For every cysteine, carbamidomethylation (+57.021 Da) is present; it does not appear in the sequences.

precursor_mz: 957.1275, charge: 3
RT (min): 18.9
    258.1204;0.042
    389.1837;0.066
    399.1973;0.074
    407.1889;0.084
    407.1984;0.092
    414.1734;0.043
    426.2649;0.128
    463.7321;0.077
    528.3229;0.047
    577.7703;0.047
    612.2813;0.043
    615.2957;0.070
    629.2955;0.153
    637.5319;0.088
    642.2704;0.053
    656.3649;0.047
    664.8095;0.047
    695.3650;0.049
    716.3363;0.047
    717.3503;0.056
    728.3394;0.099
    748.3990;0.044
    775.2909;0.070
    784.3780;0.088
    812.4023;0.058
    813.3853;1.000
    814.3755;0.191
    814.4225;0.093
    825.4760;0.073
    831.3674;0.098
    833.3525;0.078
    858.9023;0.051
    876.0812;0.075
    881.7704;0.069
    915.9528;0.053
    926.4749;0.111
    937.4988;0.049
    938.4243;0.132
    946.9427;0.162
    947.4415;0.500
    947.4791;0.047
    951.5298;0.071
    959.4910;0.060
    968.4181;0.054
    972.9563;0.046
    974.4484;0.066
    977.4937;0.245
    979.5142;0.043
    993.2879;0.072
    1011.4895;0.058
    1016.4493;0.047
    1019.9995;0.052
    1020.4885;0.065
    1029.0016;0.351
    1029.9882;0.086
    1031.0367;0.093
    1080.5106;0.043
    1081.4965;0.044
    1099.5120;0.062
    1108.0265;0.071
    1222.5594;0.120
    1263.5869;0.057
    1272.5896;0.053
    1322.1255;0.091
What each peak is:
629.2955 → y5+
716.3363 → y6+ +S
813.3853 → y7+ +P
407.1984 → y7++
926.4749 → y8+ +I
463.7321 → y8++
577.7703 → y10++ +NN
784.3780 → y14++
946.9427 → y18++
1222.5594 → y23++
426.2649 → b4+
656.3649 → b6+ +TE
814.4225 → b8+ +TG
977.4937 → b9+ +Y
612.2813 → y5-NH3+
938.4243 → y18-NH3++
1263.5869 → y24-NH3++
959.4910 → b9-H2O+
399.1973 → internal GNNI
Hits:
1. NIVVTETGYPNGGIQN[Deamidated]GNNIPSPDNQR - 45%
2. NIVVTETGYPN[Deamidated]GGIQNGNNIPSPDNQR - 20%
3. NIVVTETGYPNGGIQ[Deamidated]NGNNIPSPDNQR - 5%
4. NIVVTETGYPNGGIQNGN[Deamidated]NIPSPDNQR - 5%
5. another sequence or form - 25%
Too few site-determining ions to place the modification firmly.

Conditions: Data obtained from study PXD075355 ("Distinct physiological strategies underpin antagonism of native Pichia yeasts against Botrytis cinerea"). Species in the dataset: Pichia kudriavzevii and Pichia kluyveri. The peptides come from proteins digested with trypsin. The experiment used timsTOF Pro as its mass spectrometer.